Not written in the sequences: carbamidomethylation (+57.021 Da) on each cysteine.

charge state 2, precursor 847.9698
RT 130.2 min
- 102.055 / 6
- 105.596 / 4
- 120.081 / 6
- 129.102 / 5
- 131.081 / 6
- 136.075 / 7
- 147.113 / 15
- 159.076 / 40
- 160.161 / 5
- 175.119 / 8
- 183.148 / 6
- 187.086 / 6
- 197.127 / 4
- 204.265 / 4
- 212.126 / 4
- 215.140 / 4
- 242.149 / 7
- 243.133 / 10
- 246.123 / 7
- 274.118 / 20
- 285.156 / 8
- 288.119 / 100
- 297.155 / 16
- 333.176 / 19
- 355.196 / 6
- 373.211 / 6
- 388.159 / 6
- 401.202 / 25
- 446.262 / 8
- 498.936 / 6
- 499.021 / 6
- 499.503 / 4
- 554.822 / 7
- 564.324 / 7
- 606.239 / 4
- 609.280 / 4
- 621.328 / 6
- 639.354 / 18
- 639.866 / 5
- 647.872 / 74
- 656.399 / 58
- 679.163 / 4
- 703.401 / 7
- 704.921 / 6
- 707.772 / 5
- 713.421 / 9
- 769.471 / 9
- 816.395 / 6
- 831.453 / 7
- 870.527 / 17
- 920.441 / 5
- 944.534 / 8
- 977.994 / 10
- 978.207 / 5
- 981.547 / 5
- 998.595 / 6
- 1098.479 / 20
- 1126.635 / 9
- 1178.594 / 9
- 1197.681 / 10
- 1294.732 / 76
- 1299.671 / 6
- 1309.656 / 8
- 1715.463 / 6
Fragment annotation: 147.11 y1 | 333.18 y3 | 446.26 y4 | 656.40 y6 | 769.47 y7 | 870.53 y8 | 998.60 y9 | 1126.64 y10 | 1197.68 y11 | 1294.73 y12 | 647.87 y12++ | 159.08 b2 | 288.12 b3 | 401.20 b4 | 129.10 y1-H2O | 981.55 y9-NH3 | 554.82 y10-H2O++ | 639.35 y12-NH3++ | 131.08 a2 | 197.13 int TL-H2O | 215.14 int TL | 243.13 int EL | 297.16 int PAQ | 102.06 imm E
Putative peptide: TGELPAQQTLPILGEK
Confidence: secure
Modifications: none; Error: -0.0 ppm; Cleavages seen: 12 of 15

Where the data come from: The material is from Homo sapiens. Ion dissociation was performed by HCD.